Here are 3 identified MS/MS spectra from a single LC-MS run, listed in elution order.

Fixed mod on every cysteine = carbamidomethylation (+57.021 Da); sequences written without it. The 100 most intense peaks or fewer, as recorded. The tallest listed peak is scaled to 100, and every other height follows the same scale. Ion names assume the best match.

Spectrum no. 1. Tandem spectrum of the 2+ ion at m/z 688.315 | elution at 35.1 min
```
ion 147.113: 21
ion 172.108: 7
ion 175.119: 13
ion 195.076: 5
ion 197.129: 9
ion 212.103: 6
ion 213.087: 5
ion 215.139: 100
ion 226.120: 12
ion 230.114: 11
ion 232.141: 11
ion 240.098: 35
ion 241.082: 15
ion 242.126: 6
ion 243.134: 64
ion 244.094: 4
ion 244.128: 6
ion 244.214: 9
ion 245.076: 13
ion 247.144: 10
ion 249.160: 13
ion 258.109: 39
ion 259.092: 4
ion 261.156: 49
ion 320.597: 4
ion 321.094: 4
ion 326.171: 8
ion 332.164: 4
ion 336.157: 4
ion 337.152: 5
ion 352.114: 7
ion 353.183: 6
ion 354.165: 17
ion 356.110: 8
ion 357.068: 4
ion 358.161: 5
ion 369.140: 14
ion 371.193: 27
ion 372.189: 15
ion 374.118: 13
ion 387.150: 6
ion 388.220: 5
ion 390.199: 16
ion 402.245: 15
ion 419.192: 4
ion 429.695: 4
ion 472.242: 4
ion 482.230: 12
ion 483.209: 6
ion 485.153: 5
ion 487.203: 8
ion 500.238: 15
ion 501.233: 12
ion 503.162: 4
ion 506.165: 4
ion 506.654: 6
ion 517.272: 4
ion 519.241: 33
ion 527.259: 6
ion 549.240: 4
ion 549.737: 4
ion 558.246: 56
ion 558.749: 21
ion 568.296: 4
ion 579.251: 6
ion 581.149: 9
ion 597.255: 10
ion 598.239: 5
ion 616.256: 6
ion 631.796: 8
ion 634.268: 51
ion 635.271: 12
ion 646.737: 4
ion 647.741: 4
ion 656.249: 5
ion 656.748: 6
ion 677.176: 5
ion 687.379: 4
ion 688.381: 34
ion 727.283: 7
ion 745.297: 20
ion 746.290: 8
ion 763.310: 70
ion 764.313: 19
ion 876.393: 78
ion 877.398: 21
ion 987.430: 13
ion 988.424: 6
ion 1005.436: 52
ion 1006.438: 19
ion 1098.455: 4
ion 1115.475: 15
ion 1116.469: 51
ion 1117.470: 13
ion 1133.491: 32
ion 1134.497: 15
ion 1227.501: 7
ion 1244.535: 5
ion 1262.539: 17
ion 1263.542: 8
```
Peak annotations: [(147.113, "y1"), (261.156, "y2"), (390.199, "y3"), (519.241, "y4"), (634.268, "y5"), (763.310, "y6"), (876.393, "y7"), (1005.436, "y8"), (1133.491, "y9"), (1262.539, "y10"), (243.134, "b2"), (371.193, "b3"), (500.238, "b4"), (1115.475, "b9"), (244.128, "y2-NH3"), (372.189, "y3-H2O"), (501.233, "y4-H2O"), (616.256, "y5-H2O"), (745.297, "y6-H2O"), (746.290, "y6-NH3"), (429.695, "y7-H2O²⁺"), (987.430, "y8-H2O"), (1116.469, "y9-NH3"), (558.246, "y9-H2O²⁺"), (1244.535, "y10-H2O"), (353.183, "b3-H2O"), (354.165, "b3-NH3"), (483.209, "b4-NH3"), (1098.455, "b9-NH3"), (215.139, "a2"), (472.242, "a4"), (230.114, "EQ-CO internal"), (240.098, "EQ-H2O internal"), (241.082, "EE-H2O internal"), (244.094, "EN internal"), (245.076, "ED internal"), (258.109, "EQ internal"), (259.092, "EE internal"), (356.110, "EDE-H2O internal"), (358.161, "LED internal"), (369.140, "EQE-H2O internal"), (374.118, "EDE internal"), (387.150, "EQE internal"), (487.203, "ELED internal"), (503.162, "EDEE internal"), (558.749, "y9-H2O²⁺ iso1"), (635.271, "y5 iso1"), (764.313, "y6 iso1"), (877.398, "y7 iso1"), (1006.438, "y8 iso1"), (1117.470, "y9-NH3 iso1"), (1134.497, "y9 iso1"), (1263.542, "y10 iso1")]
Best match: LEQELEDEENK (99%)
Monoisotopic mass: 1374.6151 Da | Share of listed intensity explained: 77% | Residues the ladder does not order: none

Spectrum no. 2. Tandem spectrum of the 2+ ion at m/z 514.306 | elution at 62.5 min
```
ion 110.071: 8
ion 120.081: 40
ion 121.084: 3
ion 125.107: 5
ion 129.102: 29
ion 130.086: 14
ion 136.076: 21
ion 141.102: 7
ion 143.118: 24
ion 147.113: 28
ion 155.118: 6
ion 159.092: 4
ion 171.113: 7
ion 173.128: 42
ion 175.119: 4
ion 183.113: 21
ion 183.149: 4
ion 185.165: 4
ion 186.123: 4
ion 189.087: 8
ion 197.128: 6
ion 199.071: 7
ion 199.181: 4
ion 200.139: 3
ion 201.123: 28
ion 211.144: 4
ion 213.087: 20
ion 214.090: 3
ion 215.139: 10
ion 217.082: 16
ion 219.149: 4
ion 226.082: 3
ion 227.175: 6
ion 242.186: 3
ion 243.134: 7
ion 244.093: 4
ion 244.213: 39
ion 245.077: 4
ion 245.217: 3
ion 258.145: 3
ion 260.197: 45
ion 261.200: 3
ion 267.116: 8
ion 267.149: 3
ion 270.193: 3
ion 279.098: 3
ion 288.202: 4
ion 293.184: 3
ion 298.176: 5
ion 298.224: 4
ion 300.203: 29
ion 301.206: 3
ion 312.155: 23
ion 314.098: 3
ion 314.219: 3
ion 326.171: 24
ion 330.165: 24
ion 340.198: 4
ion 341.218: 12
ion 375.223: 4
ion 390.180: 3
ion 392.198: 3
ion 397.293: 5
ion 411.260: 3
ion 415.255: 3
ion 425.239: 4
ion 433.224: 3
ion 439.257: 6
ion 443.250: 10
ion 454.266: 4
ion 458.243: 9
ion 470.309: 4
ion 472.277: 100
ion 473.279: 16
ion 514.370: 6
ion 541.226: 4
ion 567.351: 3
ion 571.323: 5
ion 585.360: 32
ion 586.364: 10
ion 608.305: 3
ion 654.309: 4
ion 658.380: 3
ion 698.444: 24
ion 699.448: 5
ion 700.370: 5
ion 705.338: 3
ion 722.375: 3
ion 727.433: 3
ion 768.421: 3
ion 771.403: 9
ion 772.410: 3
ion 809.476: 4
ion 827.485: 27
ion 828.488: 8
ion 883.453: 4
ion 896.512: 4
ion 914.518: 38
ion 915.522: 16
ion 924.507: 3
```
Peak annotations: [(147.113, "y1"), (260.197, "y2"), (375.223, "y3"), (472.277, "y4"), (585.360, "y5"), (293.184, "y5²⁺"), (698.444, "y6"), (827.485, "y7"), (914.518, "y8"), (201.123, "b2"), (330.165, "b3"), (443.250, "b4"), (768.421, "b7"), (129.102, "y1-H2O"), (130.086, "y1-NH3"), (242.186, "y2-H2O"), (454.266, "y4-H2O"), (567.351, "y5-H2O"), (809.476, "y7-H2O"), (896.512, "y8-H2O"), (183.113, "b2-H2O"), (312.155, "b3-H2O"), (425.239, "b4-H2O"), (173.128, "a2"), (415.255, "a4"), (183.149, "LP-CO internal"), (189.087, "SE-CO internal"), (199.071, "SE-H2O internal"), (199.181, "IL-CO internal"), (211.144, "LP internal"), (213.087, "PD internal"), (215.139, "EI-CO internal"), (217.082, "SE internal"), (227.175, "IL internal"), (243.134, "EI internal"), (326.171, "LPD internal"), (439.257, "ILPD internal"), (214.090, "PD internal iso1"), (261.200, "y2 iso1"), (473.279, "y4 iso1"), (586.364, "y5 iso1"), (699.448, "y6 iso1"), (828.488, "y7 iso1"), (915.522, "y8 iso1")]
Best match: LSEILPDIK (99%)
Monoisotopic mass: 1026.5961 Da | Share of listed intensity explained: 65% | Residues the ladder does not order: none

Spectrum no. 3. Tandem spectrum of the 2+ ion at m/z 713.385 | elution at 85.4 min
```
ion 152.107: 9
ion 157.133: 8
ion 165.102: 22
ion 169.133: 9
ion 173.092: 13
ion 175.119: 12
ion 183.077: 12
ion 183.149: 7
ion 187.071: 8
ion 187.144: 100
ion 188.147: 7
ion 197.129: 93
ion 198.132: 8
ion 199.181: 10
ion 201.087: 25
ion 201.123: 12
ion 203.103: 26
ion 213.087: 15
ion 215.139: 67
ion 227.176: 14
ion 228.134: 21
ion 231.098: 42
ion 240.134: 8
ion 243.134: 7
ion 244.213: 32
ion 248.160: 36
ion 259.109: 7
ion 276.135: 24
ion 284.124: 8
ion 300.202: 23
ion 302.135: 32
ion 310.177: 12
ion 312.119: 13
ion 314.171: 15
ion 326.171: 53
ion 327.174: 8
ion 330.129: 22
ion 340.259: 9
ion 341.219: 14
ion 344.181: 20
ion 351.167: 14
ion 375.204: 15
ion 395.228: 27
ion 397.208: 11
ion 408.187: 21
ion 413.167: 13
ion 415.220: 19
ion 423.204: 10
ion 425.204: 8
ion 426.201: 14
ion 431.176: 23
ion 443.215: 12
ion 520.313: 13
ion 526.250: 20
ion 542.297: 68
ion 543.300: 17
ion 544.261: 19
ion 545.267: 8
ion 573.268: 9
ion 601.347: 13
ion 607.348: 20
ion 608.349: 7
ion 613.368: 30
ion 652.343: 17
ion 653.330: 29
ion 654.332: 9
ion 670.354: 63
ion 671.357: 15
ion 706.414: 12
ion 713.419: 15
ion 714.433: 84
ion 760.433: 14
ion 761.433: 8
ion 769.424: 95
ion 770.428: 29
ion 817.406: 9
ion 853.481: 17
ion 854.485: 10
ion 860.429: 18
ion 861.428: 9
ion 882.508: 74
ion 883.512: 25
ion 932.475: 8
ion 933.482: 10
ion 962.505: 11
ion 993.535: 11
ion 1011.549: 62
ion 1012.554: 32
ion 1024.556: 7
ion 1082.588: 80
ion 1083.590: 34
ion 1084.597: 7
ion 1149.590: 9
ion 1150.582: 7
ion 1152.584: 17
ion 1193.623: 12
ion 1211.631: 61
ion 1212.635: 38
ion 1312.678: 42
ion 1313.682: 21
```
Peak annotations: [(248.160, "y2"), (395.228, "y3"), (542.297, "y4"), (670.354, "y5"), (769.424, "y6"), (882.508, "y7"), (1011.549, "y8"), (1082.588, "y9"), (1211.631, "y10"), (1312.678, "y11"), (215.139, "b2"), (344.181, "b3"), (415.220, "b4"), (544.261, "b5"), (652.343, "y5-H2O"), (653.330, "y5-NH3"), (993.535, "y8-H2O"), (1193.623, "y10-H2O"), (197.129, "b2-H2O"), (326.171, "b3-H2O"), (397.208, "b4-H2O"), (526.250, "b5-H2O"), (187.144, "a2"), (173.092, "EA-CO internal"), (183.077, "EA-H2O internal"), (201.087, "EA internal"), (203.103, "TE-CO internal"), (213.087, "TE-H2O internal"), (228.134, "VQ internal"), (231.098, "TE internal"), (243.134, "EI internal"), (276.135, "QF internal"), (284.124, "TEA-H2O internal"), (302.135, "TEA internal"), (312.119, "EAE-H2O internal"), (314.171, "AEI internal"), (330.129, "EAE internal"), (341.219, "IVQ internal"), (375.204, "VQF internal"), (423.204, "QFF internal"), (431.176, "TEAE internal"), (443.215, "EAEI internal"), (188.147, "a2 iso1"), (198.132, "b2-H2O iso1"), (327.174, "b3-H2O iso1"), (543.300, "y4 iso1"), (545.267, "b5 iso1"), (654.332, "y5-NH3 iso1"), (671.357, "y5 iso1"), (770.428, "y6 iso1"), (883.512, "y7 iso1"), (1012.554, "y8 iso1"), (1083.590, "y9 iso1"), (1084.597, "y9 iso2"), (1212.635, "y10 iso1"), (1313.682, "y11 iso1")]
Best match: ITEAEIVQFFTK (99%)
Monoisotopic mass: 1424.7551 Da | Share of listed intensity explained: 73% | Residues the ladder does not order: T11-K12

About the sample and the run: This sample is of Entamoeba histolytica HM-1:IMSS origin. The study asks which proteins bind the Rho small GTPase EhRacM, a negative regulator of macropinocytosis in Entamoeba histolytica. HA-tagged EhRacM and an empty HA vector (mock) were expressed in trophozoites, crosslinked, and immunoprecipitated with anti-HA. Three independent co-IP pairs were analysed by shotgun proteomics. The peptides come from proteins digested with trypsin. Acquired on Orbitrap Fusion Lumos.